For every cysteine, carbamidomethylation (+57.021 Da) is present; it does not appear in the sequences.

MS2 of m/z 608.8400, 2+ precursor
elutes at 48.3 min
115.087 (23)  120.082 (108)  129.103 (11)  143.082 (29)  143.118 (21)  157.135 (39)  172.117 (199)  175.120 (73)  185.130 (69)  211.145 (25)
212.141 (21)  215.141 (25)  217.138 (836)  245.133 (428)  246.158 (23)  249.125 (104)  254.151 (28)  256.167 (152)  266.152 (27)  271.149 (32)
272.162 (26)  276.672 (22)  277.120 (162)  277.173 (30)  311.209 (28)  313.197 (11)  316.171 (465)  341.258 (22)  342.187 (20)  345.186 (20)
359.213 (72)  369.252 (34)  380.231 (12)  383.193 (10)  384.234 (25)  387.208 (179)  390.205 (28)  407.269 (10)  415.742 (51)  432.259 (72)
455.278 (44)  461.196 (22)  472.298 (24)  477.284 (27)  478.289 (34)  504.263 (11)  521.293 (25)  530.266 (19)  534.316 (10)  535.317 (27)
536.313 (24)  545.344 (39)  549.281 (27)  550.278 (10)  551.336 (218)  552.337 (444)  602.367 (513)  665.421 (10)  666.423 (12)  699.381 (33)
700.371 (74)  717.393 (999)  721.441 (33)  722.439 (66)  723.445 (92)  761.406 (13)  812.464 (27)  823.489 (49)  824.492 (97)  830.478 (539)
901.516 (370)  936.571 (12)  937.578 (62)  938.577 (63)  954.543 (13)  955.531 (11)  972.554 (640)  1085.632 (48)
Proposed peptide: MLAALN(+0.98)GLSVAR
Confidence: 0.90
Modifications: deamidation on N6
Formula: C52H93N15O16S
Error: +0.7 ppm
Explained intensity: 70%
Backbone bonds with an ion: 10 of 11
From protein: Tyrosine-protein phosphatase non-receptor type 14 (PTPN14, Q15678)
Position in protein: 866-877
Organism: Homo sapiens
Precursor neutral mass: 1215.665 Da
Residues the ladder does not order: S9-V10
Assignments: int. AA-CO 115.087, int. AA 143.082, int. LA-CO 157.135, y1 175.120, int. LA 185.130, a2 217.138, b2 245.133, y2 246.158, int. LAA 256.167, b3 316.171, a4 359.213, int. LAAL 369.252, b4 387.208, y8++ 415.742, y4 432.259, y11-H2O++ 534.316, y5 545.344, y6 602.367, y7-H2O 699.381, y7-NH3 700.371, y7 717.393, y8-H2O 812.464, y8 830.478, y9 901.516, y10-H2O 954.543, y10-NH3 955.531, y10 972.554, y11 1085.632

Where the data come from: Species sampled: Homo sapiens. These are HCD spectra.